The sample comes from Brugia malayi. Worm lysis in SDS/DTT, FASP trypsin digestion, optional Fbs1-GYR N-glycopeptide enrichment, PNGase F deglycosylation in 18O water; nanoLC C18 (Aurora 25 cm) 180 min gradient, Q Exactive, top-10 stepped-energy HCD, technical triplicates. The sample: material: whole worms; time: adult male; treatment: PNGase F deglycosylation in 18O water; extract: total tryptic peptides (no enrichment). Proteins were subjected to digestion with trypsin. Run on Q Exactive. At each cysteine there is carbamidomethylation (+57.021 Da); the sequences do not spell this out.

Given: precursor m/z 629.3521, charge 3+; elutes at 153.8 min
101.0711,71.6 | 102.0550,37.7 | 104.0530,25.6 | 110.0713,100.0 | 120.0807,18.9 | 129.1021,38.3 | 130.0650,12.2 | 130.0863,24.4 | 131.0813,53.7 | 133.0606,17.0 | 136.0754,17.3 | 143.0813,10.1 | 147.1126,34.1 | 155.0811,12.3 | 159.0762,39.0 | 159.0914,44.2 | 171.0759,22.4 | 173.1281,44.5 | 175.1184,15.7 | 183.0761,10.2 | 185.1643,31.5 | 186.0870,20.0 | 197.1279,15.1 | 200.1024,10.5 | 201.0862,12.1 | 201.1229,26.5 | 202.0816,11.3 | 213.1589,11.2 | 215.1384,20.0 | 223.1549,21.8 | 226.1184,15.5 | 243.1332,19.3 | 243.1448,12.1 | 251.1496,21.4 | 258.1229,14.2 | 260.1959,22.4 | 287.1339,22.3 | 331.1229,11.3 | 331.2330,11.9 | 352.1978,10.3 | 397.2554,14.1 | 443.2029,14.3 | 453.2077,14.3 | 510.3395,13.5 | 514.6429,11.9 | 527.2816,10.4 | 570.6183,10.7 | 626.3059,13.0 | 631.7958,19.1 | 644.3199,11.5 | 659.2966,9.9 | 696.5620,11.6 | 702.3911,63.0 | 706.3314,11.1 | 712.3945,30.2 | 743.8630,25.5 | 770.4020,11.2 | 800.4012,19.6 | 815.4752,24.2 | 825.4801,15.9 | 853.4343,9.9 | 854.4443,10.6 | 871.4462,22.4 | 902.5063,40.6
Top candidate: LVNKGEETISIGQWAIK
Match probability: 99%
Theoretical neutral mass: 1885.0309 Da
Error: +1.9 ppm
Bond coverage: 9 of 16
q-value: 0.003
Protein match: BMA-LMN-1, isoform c (Bma-lmn-1, A0A1I9G628)
Organism: Brugia malayi
Neutral mass: 1885.034 Da
Residues whose order the peaks leave open: L1-V2, N3-E7, G12-W14
Fragment assignments:
101.0711	imm Q
102.0550	imm E
129.1021	y1-H2O
130.0863	y1-NH3
147.1126	y1
159.0914	imm W
185.1643	a2
213.1589	b2
260.1959	y2
331.2330	y3
443.2029	internal-GQWA
527.2816	b10-H2O^2+
702.3911	y6
770.4020	b7
815.4752	y7
853.4343	b8-H2O
854.4443	b8-H2O isotope
871.4462	b8
902.5063	y8
Looks chimeric with: SAQLEAMSNELSDLHIK [z=3] - b2 159.0762, b3 287.1339, y3 397.2554, y4 510.3395, y6 712.3945, y7 825.4801